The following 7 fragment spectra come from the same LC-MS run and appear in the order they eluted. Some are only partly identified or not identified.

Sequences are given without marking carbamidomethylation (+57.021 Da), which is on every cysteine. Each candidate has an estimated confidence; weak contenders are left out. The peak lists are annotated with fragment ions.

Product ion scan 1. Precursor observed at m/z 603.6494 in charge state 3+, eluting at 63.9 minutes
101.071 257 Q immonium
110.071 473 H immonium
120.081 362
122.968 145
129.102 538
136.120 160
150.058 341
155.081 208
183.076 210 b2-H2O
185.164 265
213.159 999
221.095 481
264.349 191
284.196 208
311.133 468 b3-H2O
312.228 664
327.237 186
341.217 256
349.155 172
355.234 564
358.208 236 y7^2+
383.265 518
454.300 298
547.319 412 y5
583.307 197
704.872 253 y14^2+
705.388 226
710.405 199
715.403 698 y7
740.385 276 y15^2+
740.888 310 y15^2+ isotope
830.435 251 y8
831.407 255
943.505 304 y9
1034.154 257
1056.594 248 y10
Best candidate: EAQAGTGHIIDPATSARL selected as M+1
P(correct): 90%

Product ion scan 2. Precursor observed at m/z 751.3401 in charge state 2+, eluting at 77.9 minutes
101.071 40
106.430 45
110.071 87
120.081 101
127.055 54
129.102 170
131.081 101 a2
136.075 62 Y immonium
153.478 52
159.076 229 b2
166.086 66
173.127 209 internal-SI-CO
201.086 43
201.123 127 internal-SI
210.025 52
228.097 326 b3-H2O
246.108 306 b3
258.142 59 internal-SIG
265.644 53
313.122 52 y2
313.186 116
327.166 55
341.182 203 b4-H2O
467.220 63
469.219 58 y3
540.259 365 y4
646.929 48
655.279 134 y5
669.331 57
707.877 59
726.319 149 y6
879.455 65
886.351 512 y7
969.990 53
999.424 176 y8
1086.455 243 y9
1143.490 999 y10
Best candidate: SASIGSLCADARMY
P(correct): 99%

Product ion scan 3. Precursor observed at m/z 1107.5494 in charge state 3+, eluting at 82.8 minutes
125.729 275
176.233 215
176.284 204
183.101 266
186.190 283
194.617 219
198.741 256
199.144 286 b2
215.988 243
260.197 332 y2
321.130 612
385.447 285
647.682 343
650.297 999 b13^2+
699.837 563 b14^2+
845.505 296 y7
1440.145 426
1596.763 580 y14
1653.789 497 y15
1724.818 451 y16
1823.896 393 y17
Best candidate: VVTAAHCGVTTSDVVVAGEFDQ[Deamidated]GSSSEKIQKL
P(correct): 50%
Other candidates: VVTAAHCGVTTSDVVVAGEFDQGSSSEKIQ[Deamidated]KL (20%); VVTAAHCGVTTSDVVVAGEFDQGSSSEKIQKL selected as M+1 (10%)

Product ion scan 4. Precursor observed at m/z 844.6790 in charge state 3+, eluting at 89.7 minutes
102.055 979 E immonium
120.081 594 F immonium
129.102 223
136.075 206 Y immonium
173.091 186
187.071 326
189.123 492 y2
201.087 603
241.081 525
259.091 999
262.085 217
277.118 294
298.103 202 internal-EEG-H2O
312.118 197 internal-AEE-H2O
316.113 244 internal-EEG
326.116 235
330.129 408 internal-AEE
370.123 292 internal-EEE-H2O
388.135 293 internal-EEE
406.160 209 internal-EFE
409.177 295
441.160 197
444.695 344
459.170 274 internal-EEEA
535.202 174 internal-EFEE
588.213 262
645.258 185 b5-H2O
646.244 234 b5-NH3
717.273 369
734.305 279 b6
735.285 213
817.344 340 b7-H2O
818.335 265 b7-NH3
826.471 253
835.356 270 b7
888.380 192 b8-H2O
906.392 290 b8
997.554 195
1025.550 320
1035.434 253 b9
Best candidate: QQYQDATAEEGEFEEEAEEEVA selected as M+1
P(correct): 60%

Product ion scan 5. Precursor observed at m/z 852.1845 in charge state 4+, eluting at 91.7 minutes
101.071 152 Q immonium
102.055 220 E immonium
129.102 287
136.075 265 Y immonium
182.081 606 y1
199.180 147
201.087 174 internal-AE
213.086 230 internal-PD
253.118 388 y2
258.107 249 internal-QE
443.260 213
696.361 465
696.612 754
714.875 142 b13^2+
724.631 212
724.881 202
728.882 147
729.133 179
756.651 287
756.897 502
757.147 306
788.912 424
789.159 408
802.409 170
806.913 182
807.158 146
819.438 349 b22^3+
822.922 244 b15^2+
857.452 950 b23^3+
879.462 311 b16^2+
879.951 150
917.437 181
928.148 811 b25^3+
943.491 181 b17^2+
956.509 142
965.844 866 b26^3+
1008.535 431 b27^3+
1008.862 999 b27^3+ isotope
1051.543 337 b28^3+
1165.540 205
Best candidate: ATTRIRSQIGNTESELKKLAEENPDLQEAY selected as M+1
P(correct): 60%
Other candidates: ATTRIRSQIGNTESELKKLAEEN[Deamidated]PDLQEAY (20%); ATTRIRSQIGNTESELKKLAEENPDLQ[Deamidated]EAY (5%)
A deamidated peptide is hard to tell from a heavier isotope of the unmodified one.

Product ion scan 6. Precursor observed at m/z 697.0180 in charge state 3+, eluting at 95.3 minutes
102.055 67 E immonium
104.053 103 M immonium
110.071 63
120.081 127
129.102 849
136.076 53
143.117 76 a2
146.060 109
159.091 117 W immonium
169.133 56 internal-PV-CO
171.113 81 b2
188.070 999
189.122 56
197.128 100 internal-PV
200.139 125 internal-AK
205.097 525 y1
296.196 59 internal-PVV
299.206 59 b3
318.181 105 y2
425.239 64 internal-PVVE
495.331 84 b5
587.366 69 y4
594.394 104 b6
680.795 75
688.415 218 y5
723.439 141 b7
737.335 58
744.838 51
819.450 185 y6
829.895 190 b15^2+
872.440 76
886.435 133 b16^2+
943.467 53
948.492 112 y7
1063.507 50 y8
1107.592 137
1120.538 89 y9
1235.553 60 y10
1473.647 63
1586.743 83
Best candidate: VAKPVVEMDGDEMTRIIW
P(correct): 99%

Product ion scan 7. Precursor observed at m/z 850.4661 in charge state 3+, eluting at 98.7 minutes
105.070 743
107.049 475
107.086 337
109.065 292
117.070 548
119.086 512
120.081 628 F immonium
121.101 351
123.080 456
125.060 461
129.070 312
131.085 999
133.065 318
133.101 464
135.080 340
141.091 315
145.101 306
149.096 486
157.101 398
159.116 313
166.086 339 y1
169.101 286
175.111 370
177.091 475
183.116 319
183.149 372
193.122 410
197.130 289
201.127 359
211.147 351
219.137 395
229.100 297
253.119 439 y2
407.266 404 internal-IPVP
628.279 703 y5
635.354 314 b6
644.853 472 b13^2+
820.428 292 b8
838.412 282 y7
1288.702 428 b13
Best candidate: AHLVDVGQVGVNVP[Oxidation]IPVPLPMFSF selected as M+1
P(correct): 40%
Other candidates: AHLVDVGQVGVNVPIP[Oxidation]VPLPMFSF selected as M+1 (40%); AHLVDVGQVGVNVPIPVPLPM[Oxidation]FSF selected as M+1 (5%)
Too few site-determining ions to place the modification firmly.

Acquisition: Sample source (organism): Homo sapiens. Experimental condition: material: prefrontal cortex, sarkosyl-insoluble filament extract; clinical group: FTLD-TDP type C; extract: sarkosyl-insoluble, chymotrypsin digest; fraction: 5. Enzyme: chymotrypsin. Precursors were fragmented using HCD; instrument: Q Exactive Plus.